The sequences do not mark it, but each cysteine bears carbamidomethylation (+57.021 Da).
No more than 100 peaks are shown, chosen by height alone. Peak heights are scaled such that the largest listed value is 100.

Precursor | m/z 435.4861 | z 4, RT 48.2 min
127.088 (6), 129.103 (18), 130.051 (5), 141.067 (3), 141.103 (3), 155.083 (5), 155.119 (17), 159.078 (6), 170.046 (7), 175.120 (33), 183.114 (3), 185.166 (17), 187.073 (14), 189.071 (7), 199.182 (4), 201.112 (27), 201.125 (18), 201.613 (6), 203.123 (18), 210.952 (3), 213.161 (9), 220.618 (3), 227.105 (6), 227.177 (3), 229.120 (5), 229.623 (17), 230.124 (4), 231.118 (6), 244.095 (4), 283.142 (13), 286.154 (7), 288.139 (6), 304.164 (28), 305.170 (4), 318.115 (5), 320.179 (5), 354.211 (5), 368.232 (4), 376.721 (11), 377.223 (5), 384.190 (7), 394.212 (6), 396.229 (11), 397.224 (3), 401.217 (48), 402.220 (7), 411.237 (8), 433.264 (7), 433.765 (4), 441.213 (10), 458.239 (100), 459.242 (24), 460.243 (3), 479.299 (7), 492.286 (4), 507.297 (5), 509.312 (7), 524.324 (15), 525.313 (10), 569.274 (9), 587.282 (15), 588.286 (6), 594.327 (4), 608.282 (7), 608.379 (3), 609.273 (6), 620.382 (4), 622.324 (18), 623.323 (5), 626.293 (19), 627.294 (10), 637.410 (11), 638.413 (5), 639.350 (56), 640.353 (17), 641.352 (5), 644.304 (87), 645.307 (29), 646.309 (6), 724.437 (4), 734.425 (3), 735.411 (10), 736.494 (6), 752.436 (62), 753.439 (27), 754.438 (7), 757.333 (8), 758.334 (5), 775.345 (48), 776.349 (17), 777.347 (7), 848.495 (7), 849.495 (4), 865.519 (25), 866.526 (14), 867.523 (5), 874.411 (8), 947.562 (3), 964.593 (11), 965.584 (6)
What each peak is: y1 (175.120); y2 (304.164); y3 (401.217); y3^2 (201.112); y4 (458.239); y4^2 (229.623); y5 (587.282); y6 (644.304); y7 (775.345); y8 (874.411); b2 (229.120); b6 (639.350); b6^2 (320.179); b7 (752.436); b7^2 (376.721); b8 (865.519); b8^2 (433.264); b9 (964.593); y2-H2O (286.154); y3-NH3 (384.190); y4-NH3 (441.213); y4-H2O^2 (220.618); y5-H2O (569.274); y6-H2O (626.293); y7-H2O (757.333); b5-H2O (507.297); b6-NH3 (622.324); b7-H2O (734.425); b7-NH3 (735.411); b8-NH3 (848.495); b9-NH3 (947.562); a2 (201.125); a7 (724.437); internal GP-CO (127.088); internal GP (155.083); internal GE-CO (159.078); internal LV-CO (185.166); internal GE (187.073); internal MG (189.071); internal IL-CO (199.182); internal VM-CO (203.123); internal LV (213.161); internal PE (227.105); internal IL (227.177); internal VM (231.118); internal GEG (244.095); internal PAN (283.142); internal VMG (288.139); internal MGE (318.115); internal PANI (396.229); internal KPAN (411.237); internal PANIL (509.312); internal PANILV (608.379); y3^2 isotope (201.613); y4^2 isotope (230.124); y2 isotope (305.170); b7^2 isotope (377.223); y3 isotope (402.220); b8^2 isotope (433.765); y4 isotope (459.242); y4 2nd isotope (460.243); y5 isotope (588.286); b6-NH3 isotope (623.323); y6-H2O isotope (627.294); b6 isotope (640.353); b6 2nd isotope (641.352); y6 isotope (645.307); y6 2nd isotope (646.309); b7 isotope (753.439); b7 2nd isotope (754.438); y7-H2O isotope (758.334); y7 isotope (776.349); y7 2nd isotope (777.347); b8-NH3 isotope (849.495); b8 isotope (866.526); b8 2nd isotope (867.523)
Shortlist:
- DLKPANILVMGEGPER [almost certain, 99%]
Molecular formula: C75H127N21O24S | Monoisotopic mass: 1737.9084 Da | Bond coverage: 11 of 15 | Measured neutral mass: 1737.915 Da

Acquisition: The sample was prepared from Homo sapiens. Proteolytic enzyme: trypsin. Fragmentation was carried out by HCD.